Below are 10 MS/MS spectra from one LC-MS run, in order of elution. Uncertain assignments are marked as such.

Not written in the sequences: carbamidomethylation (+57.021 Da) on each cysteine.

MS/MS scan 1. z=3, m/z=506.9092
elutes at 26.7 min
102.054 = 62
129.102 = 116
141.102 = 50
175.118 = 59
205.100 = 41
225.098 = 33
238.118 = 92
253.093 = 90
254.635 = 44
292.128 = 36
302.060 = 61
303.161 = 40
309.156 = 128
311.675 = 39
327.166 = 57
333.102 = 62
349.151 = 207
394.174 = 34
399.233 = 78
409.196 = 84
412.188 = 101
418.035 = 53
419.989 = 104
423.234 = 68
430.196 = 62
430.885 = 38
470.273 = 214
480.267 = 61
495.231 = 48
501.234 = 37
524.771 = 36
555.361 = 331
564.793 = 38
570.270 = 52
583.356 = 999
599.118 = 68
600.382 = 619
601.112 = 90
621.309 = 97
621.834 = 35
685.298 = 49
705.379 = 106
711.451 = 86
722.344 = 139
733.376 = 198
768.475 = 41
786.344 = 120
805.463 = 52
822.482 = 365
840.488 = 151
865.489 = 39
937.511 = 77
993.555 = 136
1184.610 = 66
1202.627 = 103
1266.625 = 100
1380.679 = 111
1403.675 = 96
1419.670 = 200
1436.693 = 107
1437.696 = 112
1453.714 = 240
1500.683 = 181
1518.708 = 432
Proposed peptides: {"DHRVPQTDM(ox)TFR": "90%"}
Elemental formula: C63H99N21O21S; Protein: Apolipoprotein B-100 (APOB, P04114); Precursor neutral mass: 1517.706 Da
Peak annotations:
| m/z | ion |
|---|---|
| 175.12 | y1 |
| 205.10 | b3²⁺ |
| 225.10 | a2 |
| 253.09 | b2 |
| 254.64 | b4²⁺ |
| 303.16 | b5²⁺ |
| 409.20 | b3 |
| 423.23 | y3 |
| 501.23 | precursor-NH3³⁺ |
| 570.27 | y4 |
| 685.30 | y5 |
| 705.38 | a6 |
| 722.34 | y6-CH4SO |
| 733.38 | b6 |
| 786.34 | y6 |
| 1202.63 | y10-CH4SO |
| 1266.63 | y10 |
| 1403.68 | y11 |
| 1518.71 | precursor |

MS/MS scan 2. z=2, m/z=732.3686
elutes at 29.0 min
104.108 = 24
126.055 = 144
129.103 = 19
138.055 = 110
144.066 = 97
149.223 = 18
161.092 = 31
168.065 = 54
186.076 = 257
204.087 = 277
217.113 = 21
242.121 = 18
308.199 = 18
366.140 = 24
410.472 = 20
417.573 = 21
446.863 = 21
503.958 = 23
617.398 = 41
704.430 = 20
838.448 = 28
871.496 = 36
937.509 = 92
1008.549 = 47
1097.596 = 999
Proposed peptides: unidentified
Precursor neutral mass: 1462.723 Da

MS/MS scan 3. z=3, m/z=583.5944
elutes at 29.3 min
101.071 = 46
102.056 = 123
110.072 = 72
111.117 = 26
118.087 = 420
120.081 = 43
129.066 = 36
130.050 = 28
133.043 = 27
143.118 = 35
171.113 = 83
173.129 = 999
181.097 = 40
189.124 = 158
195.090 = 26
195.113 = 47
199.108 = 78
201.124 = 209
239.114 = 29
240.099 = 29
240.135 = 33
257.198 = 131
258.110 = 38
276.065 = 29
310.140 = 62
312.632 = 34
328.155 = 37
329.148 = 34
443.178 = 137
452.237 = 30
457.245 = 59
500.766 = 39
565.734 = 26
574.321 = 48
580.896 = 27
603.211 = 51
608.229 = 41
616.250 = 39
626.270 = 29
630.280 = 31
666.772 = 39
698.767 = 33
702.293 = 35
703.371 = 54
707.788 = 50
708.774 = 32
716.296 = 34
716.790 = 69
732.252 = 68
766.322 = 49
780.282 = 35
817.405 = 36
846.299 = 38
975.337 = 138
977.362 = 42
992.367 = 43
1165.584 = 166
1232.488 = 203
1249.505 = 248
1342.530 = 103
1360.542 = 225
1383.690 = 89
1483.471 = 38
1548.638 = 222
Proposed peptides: {"SLPTEDCENEKEQAV": "99%"}
Elemental formula: C70H113N19O31S; Protein: Apolipoprotein F (APOF, Q13790); Precursor neutral mass: 1747.761 Da
Peak annotations:
| m/z | ion |
|---|---|
| 101.07 | imm Q |
| 102.06 | imm E |
| 118.09 | y1 |
| 133.04 | imm C(cam) |
| 171.11 | y2-H2O |
| 173.13 | a2 |
| 181.10 | internal PT-H2O |
| 189.12 | y2 |
| 199.11 | internal PT |
| 201.12 | b2 |
| 240.10 | internal EQ-H2O |
| 258.11 | internal EQ |
| 276.07 | internal DC |
| 329.15 | internal EQA |
| 443.18 | internal PTED |
| 457.25 | internal KEQA |
| 574.32 | y5 |
| 603.21 | internal PTEDC |
| 666.77 | y11-H2O²⁺ |
| 703.37 | y6 |
| 707.79 | b12-H2O²⁺ |
| 716.79 | b12²⁺ |
| 732.25 | internal PTEDCE |
| 766.32 | y13-NH3²⁺ |
| 817.41 | y7 |
| 1548.64 | y13 |

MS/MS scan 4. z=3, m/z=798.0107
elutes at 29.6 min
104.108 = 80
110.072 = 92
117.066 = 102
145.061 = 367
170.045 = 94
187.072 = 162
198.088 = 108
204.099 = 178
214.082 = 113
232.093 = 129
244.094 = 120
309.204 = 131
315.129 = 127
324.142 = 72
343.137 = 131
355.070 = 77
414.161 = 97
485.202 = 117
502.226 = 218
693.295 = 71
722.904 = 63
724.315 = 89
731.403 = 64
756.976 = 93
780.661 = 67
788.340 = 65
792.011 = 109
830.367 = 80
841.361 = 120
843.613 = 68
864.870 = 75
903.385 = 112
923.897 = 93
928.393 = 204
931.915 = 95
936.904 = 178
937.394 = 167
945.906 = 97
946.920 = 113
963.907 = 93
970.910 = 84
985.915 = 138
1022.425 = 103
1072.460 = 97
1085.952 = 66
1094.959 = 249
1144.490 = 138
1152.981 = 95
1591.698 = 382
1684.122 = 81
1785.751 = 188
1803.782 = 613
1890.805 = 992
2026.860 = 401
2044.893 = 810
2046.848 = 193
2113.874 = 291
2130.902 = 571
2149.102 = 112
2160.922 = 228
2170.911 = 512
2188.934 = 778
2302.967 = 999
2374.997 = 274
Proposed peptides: {"SGSTGQWHSESGSFRPDSPGSGNA": "90%"}
Elemental formula: C98H142N32O39; Protein: Fibrinogen alpha chain (FGA, P02671); Precursor neutral mass: 2391.010 Da
Peak annotations:
| m/z | ion |
|---|---|
| 110.07 | imm H |
| 117.07 | a2 |
| 145.06 | b2 |
| 187.07 | y2-NH3 |
| 204.10 | y2 |
| 214.08 | b3-H2O |
| 232.09 | b3 |
| 244.09 | y3-NH3 |
| 315.13 | b4-H2O |
| 485.20 | y6-NH3 |
| 502.23 | y6 |
| 724.32 | y15-NH3²⁺ |
| 792.01 | precursor-H2O³⁺ |
| 841.36 | b8 |
| 928.39 | b9 |
| 936.90 | b18-H2O²⁺ |
| 937.39 | b18-NH3²⁺ |
| 945.91 | b18²⁺ |
| 985.92 | b19-NH3²⁺ |
| 1072.46 | y21-NH3²⁺ |
| 1144.49 | y23-NH3²⁺ |
| 1591.70 | b15 |
| 1785.75 | b17-H2O |
| 1803.78 | b17 |
| 1890.81 | b18 |
| 2026.86 | b20-H2O |
| 2044.89 | b20 |
| 2160.92 | y21 |
| 2170.91 | b22-H2O |
| 2188.93 | b22 |
| 2302.97 | b23 |

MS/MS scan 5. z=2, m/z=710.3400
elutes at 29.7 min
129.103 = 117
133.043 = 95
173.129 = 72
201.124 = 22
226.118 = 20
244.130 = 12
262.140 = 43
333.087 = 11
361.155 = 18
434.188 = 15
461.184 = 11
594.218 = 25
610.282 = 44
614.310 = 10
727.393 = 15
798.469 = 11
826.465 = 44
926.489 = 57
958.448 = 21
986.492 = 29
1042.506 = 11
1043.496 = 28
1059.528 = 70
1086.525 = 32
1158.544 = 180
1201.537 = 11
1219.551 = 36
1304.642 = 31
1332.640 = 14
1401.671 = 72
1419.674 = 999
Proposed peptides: {"SLCPRLVCGDKD": "99%"}
Elemental formula: C57H98N18O20S2; Protein: Apolipoprotein C-IV (APOC4, P55056); Precursor neutral mass: 1418.665 Da
Peak annotations:
| m/z | ion |
|---|---|
| 133.04 | imm C(cam) |
| 173.13 | a2 |
| 201.12 | b2 |
| 244.13 | y2-H2O |
| 262.14 | y2 |
| 333.09 | internal CGD |
| 361.16 | b3 |
| 434.19 | y4 |
| 461.18 | internal CGDK |
| 594.22 | y5 |
| 610.28 | y10²⁺ |
| 614.31 | b5 |
| 727.39 | b6 |
| 798.47 | a7 |
| 826.47 | b7 |
| 986.49 | b8 |
| 1042.51 | y9-NH3 |
| 1059.53 | y9 |
| 1158.54 | b10 |
| 1201.54 | y10-H2O |
| 1219.55 | y10 |
| 1332.64 | y11 |
| 1419.67 | precursor |

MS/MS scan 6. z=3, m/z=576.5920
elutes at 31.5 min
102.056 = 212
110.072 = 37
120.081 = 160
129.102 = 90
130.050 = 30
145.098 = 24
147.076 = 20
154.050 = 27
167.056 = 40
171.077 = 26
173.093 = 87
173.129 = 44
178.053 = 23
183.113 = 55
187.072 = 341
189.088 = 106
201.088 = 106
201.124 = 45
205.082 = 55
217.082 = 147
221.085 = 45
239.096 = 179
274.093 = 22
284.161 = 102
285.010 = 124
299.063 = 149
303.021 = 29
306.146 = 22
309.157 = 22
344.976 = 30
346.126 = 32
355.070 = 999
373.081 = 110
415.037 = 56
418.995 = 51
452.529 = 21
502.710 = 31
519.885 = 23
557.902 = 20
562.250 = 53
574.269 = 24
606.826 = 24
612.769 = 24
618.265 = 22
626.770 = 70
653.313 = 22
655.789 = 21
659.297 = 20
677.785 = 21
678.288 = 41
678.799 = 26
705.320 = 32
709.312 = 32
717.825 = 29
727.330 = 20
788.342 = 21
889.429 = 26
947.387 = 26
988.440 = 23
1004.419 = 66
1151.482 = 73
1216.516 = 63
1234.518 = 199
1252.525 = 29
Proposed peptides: {"SEETKENEGFTVTAEG": "90%"}
Elemental formula: C71H110N18O32; Protein: Complement C3 (C3, P01024); Precursor neutral mass: 1726.754 Da
Peak annotations:
| m/z | ion |
|---|---|
| 102.06 | imm E |
| 120.08 | imm F |
| 187.07 | y2-H2O |
| 189.09 | a2 |
| 205.08 | y2 |
| 217.08 | b2 |
| 306.15 | internal GFT |
| 346.13 | b3 |
| 502.71 | b9²⁺ |
| 618.27 | b11-NH3²⁺ |
| 626.77 | b11²⁺ |
| 717.83 | b13-H2O²⁺ |
| 947.39 | b8 |
| 1004.42 | b9 |
| 1151.48 | b10 |
| 1234.52 | b11-H2O |
| 1252.53 | b11 |

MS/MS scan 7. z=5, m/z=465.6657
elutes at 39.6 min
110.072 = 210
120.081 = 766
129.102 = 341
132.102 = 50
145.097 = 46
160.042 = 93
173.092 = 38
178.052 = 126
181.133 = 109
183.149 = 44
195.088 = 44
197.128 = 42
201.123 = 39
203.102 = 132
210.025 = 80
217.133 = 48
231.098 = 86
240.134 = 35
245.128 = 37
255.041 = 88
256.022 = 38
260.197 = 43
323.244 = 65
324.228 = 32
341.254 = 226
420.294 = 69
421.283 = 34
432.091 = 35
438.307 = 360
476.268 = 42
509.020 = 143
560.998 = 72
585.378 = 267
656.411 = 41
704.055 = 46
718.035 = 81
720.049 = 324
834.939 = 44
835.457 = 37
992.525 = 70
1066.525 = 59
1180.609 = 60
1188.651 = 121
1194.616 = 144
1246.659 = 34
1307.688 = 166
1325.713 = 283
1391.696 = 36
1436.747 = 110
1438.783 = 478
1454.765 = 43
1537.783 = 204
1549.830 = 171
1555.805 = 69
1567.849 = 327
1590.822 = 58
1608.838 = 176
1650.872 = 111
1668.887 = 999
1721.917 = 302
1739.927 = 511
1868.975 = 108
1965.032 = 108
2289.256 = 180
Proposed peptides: {"KLVPFATELHERLAKDSEKL": "99%"}
Elemental formula: C105H174N28O31; Protein: Apolipoprotein A-IV (APOA4, P06727); Precursor neutral mass: 2323.292 Da
Peak annotations:
| m/z | ion |
|---|---|
| 110.07 | imm H |
| 120.08 | imm F |
| 132.10 | y1 |
| 145.10 | internal AT-CO |
| 173.09 | internal AT |
| 197.13 | internal VP |
| 203.10 | internal TE-CO |
| 217.13 | internal PF-CO |
| 231.10 | internal TE |
| 245.13 | internal PF |
| 260.20 | y2 |
| 323.24 | b3-H2O |
| 324.23 | b3-NH3 |
| 341.25 | b3 |
| 420.29 | b4-H2O |
| 421.28 | b4-NH3 |
| 438.31 | b4 |
| 476.27 | y4 |
| 585.38 | b5 |
| 656.41 | b6 |
| 834.94 | y14²⁺ |
| 992.53 | y17²⁺ |
| 1188.65 | y10 |
| 1307.69 | y11-H2O |
| 1325.71 | y11 |
| 1438.78 | y12 |
| 1549.83 | y13-H2O |
| 1567.85 | y13 |
| 1650.87 | y14-H2O |
| 1668.89 | y14 |
| 1721.92 | y15-H2O |
| 1739.93 | y15 |
| 1868.98 | y16-H2O |

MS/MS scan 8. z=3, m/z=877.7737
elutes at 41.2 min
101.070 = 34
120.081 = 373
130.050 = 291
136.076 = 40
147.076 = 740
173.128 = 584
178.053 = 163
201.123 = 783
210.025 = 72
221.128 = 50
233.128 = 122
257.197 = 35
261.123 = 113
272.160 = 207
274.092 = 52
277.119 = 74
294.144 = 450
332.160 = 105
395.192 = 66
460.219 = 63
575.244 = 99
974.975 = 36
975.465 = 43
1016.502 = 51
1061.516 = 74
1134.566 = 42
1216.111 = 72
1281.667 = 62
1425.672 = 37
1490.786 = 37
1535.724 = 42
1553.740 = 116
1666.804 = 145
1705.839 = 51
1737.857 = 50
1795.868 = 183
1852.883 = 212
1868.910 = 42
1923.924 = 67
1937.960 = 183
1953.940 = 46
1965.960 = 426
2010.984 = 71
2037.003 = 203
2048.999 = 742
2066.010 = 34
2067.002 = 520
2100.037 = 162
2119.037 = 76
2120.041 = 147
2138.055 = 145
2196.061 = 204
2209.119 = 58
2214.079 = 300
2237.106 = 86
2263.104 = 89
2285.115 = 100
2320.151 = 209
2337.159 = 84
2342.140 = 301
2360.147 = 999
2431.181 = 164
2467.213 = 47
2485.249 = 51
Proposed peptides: {"SLAPYAQDTQEKLNHQLEGLTFQ": "90%"}
Elemental formula: C116H179N31O39; Protein: Apolipoprotein A-IV (APOA4, P06727); Precursor neutral mass: 2630.299 Da
Peak annotations:
| m/z | ion |
|---|---|
| 101.07 | imm Q |
| 120.08 | imm F |
| 130.05 | y1-NH3 |
| 136.08 | imm Y |
| 147.08 | y1 |
| 173.13 | a2 |
| 201.12 | b2 |
| 233.13 | internal PY-CO |
| 261.12 | internal PY |
| 272.16 | b3 |
| 277.12 | y2-NH3 |
| 294.14 | y2 |
| 332.16 | internal APY |
| 395.19 | y3 |
| 460.22 | internal PYAQ |
| 575.24 | internal PYAQD |
| 1216.11 | y21²⁺ |
| 1281.67 | y11-H2O |
| 1937.96 | b17 |
| 2010.98 | y17-H2O |
| 2049.00 | b18-H2O |
| 2067.00 | b18 |
| 2100.04 | y18 |
| 2209.12 | a20 |
| 2237.11 | b20 |
| 2263.10 | y19 |
| 2320.15 | b21-H2O |
| 2342.14 | y20-H2O |
| 2360.15 | y20 |
| 2431.18 | y21 |
| 2467.21 | b22-H2O |
| 2485.25 | b22 |

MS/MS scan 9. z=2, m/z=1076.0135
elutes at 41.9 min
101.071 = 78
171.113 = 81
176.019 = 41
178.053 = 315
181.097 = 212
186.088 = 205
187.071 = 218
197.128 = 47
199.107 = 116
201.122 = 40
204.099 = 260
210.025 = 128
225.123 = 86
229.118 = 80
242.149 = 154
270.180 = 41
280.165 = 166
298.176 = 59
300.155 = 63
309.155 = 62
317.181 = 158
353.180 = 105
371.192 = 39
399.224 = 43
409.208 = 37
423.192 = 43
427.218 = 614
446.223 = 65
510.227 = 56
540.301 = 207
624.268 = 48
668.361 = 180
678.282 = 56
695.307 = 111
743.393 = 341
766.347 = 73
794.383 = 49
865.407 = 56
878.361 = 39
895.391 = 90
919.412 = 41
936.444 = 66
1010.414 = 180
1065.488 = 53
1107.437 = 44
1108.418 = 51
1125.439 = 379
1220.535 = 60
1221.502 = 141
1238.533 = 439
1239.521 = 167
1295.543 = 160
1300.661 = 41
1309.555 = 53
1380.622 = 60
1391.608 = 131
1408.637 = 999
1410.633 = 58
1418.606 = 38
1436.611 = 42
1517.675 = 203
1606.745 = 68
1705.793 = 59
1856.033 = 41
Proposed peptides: {"AVPPNNSNAAEDDLPTVELQG": "99%"}
Elemental formula: C90H143N25O36; Protein: Coagulation factor XIII A chain (F13A1, P00488); Precursor neutral mass: 2150.012 Da
Peak annotations:
| m/z | ion |
|---|---|
| 101.07 | imm Q |
| 171.11 | b2 |
| 186.09 | y2-H2O |
| 187.07 | y2-NH3 |
| 204.10 | y2 |
| 280.17 | internal PTV-H2O |
| 298.18 | internal PTV |
| 300.16 | y3-NH3 |
| 309.16 | internal PPN |
| 317.18 | y3 |
| 353.18 | internal ELQ-H2O |
| 371.19 | internal ELQ |
| 427.22 | internal DLPT |
| 446.22 | y4 |
| 510.23 | internal PPNNS |
| 540.30 | internal PTVEL |
| 624.27 | internal PPNNSN |
| 668.36 | internal PTVELQ |
| 743.39 | y7 |
| 794.38 | b8 |
| 865.41 | b9 |
| 919.41 | b10-NH3 |
| 936.44 | b10 |
| 1065.49 | b11 |
| 1295.54 | b13 |
| 1391.61 | b14-NH3 |
| 1408.64 | b14 |
| 1606.75 | b16 |
| 1705.79 | b17 |

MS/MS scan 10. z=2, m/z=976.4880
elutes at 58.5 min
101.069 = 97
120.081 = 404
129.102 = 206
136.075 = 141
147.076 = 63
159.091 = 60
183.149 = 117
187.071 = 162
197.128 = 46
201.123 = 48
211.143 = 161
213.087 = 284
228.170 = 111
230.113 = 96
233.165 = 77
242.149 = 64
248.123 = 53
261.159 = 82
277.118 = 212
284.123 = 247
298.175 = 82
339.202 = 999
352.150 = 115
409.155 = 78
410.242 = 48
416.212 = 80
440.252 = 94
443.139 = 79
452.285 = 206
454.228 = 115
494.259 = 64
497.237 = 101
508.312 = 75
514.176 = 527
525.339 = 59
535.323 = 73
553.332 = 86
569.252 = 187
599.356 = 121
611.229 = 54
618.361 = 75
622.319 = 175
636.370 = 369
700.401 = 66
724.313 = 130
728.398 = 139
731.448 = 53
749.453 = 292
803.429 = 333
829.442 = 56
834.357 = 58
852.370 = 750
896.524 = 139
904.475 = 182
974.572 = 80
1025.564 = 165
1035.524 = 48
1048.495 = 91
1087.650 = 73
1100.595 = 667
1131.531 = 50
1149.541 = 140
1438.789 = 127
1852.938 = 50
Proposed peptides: {"DDPDAPLQPVTPLQLFEG": "90%"}
Elemental formula: C88H134N20O30; Precursor neutral mass: 1950.961 Da
Peak annotations:
| m/z | ion |
|---|---|
| 120.08 | imm F |
| 187.07 | y2-H2O |
| 284.12 | internal PDA |
| 298.18 | internal PVT |
| 339.20 | internal PLQ |
| 352.15 | y3 |
| 410.24 | internal APLQ |
| 440.25 | internal TPLQ |
| 443.14 | b4 |
| 452.29 | internal PLQL |
| 494.26 | internal PDAPL |
| 508.31 | internal PVTPL |
| 514.18 | b5 |
| 535.32 | internal PLQPV |
| 599.36 | internal PLQLF |
| 611.23 | b6 |
| 622.32 | internal PDAPLQ |
| 636.37 | internal PLQPVT |
| 724.31 | b7 |
| 728.40 | internal PLQLFE |
| 803.43 | y7 |
| 834.36 | b8-H2O |
| 852.37 | b8 |
| 904.48 | y8 |
| 1048.50 | b10 |
| 1100.60 | y10 |
| 1131.53 | b11-H2O |
| 1149.54 | b11 |
| 1438.79 | y13 |

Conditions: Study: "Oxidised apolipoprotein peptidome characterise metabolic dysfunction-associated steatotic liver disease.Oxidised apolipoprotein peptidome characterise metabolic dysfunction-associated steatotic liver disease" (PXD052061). Material from Homo sapiens was analysed. Sample details: material: serum. Which protease was used? None; the peptides were measured undigested. Which instrument? Q Exactive.